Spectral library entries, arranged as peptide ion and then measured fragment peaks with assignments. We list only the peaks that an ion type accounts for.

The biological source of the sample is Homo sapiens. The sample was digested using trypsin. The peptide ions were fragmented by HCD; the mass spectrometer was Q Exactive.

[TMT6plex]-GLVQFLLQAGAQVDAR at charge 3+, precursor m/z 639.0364
120.081: 35 imm F
158.093: 4 y1-NH3+
175.119: 10 y1+
200.104: 6 int(QA)
229.130: 5 y2-NH3+
230.171: 4 cleaved tag
242.151: 5 int(LQ)
246.157: 53 y2+
257.125: 6 int(QAG)
287.192: 3 b1+
328.163: 4 int(QAGA)
361.183: 4 y3+
372.281: 5 a2+
400.277: 20 b2+
460.253: 4 y4+
471.350: 3 a3+
499.345: 33 b3+
571.285: 3 y5-NH3+
588.312: 4 y5+
599.408: 5 a4+
627.404: 100 b4+
659.348: 5 y6+
716.370: 31 y7+
746.479: 16 a5+
774.473: 68 b5+
787.407: 28 y8+
859.562: 4 a6+
887.558: 28 b6+
898.440: 10 y9-NH3+
915.466: 16 y9+
1000.640: 5 b7+
1028.552: 10 y10+
Estimated confidence: confident

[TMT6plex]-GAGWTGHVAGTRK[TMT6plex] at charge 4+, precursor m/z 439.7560
159.092: 65 imm W
167.093: 18 int(GH-CO)
195.088: 37 int(GH)
209.140: 16 int(HV-CO)
230.170: 100 cleaved tag
237.134: 10 int(HV)
287.191: 17 b1+
294.156: 11 int(GHV)
296.135: 11 int(TGH)
330.234: 14 a2+
333.208: 13 y7+++
358.229: 26 b2+
376.275: 47 y1+
381.245: 46 y5++
387.255: 13 a3+
415.250: 92 b3+
430.779: 78 y6++
499.309: 25 y7++
527.819: 55 y8++
573.334: 36 a4+
578.343: 27 y9++
601.329: 36 b4+
673.419: 13 y4-NH3+
744.456: 20 y5-NH3+
759.398: 23 b6+
761.481: 9 y5+
Estimated confidence: confident

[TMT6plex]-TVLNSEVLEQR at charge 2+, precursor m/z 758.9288
158.092: 7 y1-NH3+
175.119: 39 y1+
230.170: 100 cleaved tag
303.177: 46 y2+
303.222: 7 a1+
331.217: 28 b1+
430.286: 29 b2+
543.370: 7 b3+
657.415: 7 b4+
744.445: 9 b5+
873.484: 36 b6+
972.555: 24 b7+
974.486: 11 y8+
1087.573: 22 y9+
1186.645: 23 y10+
Estimated confidence: confident

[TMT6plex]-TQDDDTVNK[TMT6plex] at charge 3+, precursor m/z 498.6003
230.170: 100 cleaved tag
303.223: 15 a1+
331.218: 73 b1+
376.276: 41 y1+
459.278: 16 b2+
473.292: 18 y2-NH3+
490.319: 89 y2+
574.305: 19 b3+
589.387: 15 y3+
689.331: 20 b4+
804.359: 43 b5+
887.396: 20 b6-H2O+
905.407: 9 b6+
Estimated confidence: confident

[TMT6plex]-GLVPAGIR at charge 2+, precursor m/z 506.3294
143.118: 9 int(GI-CO)
158.093: 15 y1-NH3+
169.097: 7 int(PA)
171.113: 6 int(GI)
175.119: 57 y1+
226.119: 15 int(PAG)
230.170: 42 cleaved tag
259.197: 4 a1+
287.191: 19 b1+
328.198: 10 y3-NH3+
339.203: 11 int(PAGI)
372.280: 19 a2+
400.276: 49 b2+
471.348: 14 a3+
496.287: 28 y5-NH3+
497.324: 4 prec-H2O++
499.344: 100 b3+
513.314: 27 y5+
612.381: 10 y6+
639.439: 7 a5+
667.434: 15 b5+
696.458: 6 a6+
724.456: 46 b6+
Estimated confidence: confident

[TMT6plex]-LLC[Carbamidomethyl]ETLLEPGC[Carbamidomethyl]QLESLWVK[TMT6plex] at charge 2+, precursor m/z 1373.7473
159.092: 7 imm W
230.170: 91 cleaved tag
315.112: 12 int(PGC[Carbamidomethyl])
315.259: 30 a1+
343.254: 73 b1+
376.276: 84 y1+
428.344: 7 a2+
443.171: 27 int(PGC[Carbamidomethyl]Q)
456.338: 49 b2+
475.344: 47 y2+
556.254: 14 int(PGC[Carbamidomethyl]QL)
588.374: 14 a3+
616.369: 28 b3+
661.424: 64 y3+
685.297: 16 int(PGC[Carbamidomethyl]QLE)
717.417: 23 a4+
745.411: 64 b4+
774.507: 17 y4+
818.464: 20 a5+
828.450: 16 b5-H2O+
846.459: 90 b5+
861.539: 30 y5+
931.548: 26 a6+
941.532: 19 b6-H2O+
959.543: 93 b6+
990.583: 14 y6+
1044.631: 8 a7+
1072.626: 72 b7+
1103.667: 10 y7+
1173.677: 9 a8+
1201.669: 100 b8+
1545.828: 47 y11+
1674.876: 8 y12+
Estimated confidence: confident